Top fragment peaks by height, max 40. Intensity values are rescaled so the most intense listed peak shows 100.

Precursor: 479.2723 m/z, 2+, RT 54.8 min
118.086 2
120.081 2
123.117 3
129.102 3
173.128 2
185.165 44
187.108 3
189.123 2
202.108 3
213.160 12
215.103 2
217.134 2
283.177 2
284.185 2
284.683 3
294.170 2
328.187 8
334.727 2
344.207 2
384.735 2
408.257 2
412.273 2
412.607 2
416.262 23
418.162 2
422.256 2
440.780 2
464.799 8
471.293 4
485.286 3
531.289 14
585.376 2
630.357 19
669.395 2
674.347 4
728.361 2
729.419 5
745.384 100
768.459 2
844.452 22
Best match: LVDARDVGL [leaning]; alternatively VIDGERVIG [doubtful]
What each peak is (best match): 185.165: a2, 187.108: VD-CO internal, 189.123: y2, 213.160: b2, 215.103: VD internal, 328.187: b3, 630.357: y6, 728.361: y7-NH3, 745.384: y7, 844.452: y8

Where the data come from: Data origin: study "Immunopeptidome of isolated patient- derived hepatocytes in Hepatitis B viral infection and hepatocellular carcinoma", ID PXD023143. Sample: Homo sapiens. Recorded for this sample: extract: HLA-I bound peptides (immunoprecipitation). Protease digestion: not performed. Measured on Orbitrap Fusion Lumos (HCD).